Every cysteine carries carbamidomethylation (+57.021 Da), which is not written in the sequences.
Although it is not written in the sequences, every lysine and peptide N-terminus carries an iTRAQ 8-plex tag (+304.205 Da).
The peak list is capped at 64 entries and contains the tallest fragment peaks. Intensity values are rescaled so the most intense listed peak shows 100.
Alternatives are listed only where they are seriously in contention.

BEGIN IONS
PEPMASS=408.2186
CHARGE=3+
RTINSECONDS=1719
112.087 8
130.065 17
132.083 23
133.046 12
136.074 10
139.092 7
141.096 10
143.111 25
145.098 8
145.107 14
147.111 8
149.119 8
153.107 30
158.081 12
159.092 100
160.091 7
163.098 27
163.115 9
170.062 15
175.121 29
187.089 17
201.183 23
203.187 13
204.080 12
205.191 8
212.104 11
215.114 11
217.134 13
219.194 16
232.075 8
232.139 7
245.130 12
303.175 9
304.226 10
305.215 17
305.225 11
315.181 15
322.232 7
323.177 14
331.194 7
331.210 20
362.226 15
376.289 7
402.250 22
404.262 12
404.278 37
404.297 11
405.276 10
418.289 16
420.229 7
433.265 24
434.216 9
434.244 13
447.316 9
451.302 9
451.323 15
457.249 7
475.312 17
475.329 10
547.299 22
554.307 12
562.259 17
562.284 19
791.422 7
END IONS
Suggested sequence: VAWCAVGR (90%)
Modified residues: only the fixed ones; Formula: C47[13C]7H87N16[15N]O13S; Mass error: -20.9 ppm; Intensity explained: 31%; Backbone bonds with an ion: 7 of 7; Organism: Felis catus; Order not fixed by the main ion series: none
What each peak is:
  159.09 imm(W)
  404.28 b1
  175.12 y1
  402.25 y4
  331.21 y3
  562.28 y5
  305.22 intact tag
  475.31 b2
  215.11 y2-17
  447.32 a2
  112.09 imm(R-17)
  232.14 y2
  376.29 a1

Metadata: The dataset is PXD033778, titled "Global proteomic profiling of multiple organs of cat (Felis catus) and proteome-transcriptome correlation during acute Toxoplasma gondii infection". The sample was prepared from Felis catus. Conditions of this sample: time: 7 days post-infection. Cleavage enzyme: trypsin. The instrument was TripleTOF 5600.